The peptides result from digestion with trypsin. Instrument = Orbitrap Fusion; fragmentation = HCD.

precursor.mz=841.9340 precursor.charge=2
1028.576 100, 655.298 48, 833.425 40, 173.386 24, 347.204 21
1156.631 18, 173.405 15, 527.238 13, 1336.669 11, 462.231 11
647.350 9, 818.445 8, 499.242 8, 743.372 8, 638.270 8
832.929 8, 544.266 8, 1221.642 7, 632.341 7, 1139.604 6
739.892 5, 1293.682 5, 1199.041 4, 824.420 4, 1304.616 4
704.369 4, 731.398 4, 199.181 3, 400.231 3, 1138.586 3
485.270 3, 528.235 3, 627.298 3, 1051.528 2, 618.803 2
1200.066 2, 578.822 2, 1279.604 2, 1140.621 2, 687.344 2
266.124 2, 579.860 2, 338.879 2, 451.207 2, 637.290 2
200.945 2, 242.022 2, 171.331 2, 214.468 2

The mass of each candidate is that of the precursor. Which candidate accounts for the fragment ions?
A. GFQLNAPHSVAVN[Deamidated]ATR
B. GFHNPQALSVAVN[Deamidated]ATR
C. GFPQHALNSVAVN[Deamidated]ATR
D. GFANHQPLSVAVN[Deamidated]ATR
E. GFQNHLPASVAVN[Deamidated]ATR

Option: D; peptide: GFANHQPLSVAVN[Deamidated]ATR.

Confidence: firm
Fragment matches:
HQ internal: 266.124
y3: 347.204
ANHQ internal: 451.207
y4: 462.231
a5: 499.242
b5: 527.238
y11++: 578.822
a6: 627.298
y6: 632.341
b6-H2O: 637.290
b6-NH3: 638.270
y12++: 647.350
b6: 655.298
y13++: 704.369
y14++: 739.892
y8: 818.445
precursor-H2O++: 832.929
precursor-NH3++: 833.425
y10: 1028.576
b10: 1051.528
y11-NH3: 1139.604
y11: 1156.631
b12: 1221.642
y12: 1293.682
b13: 1336.669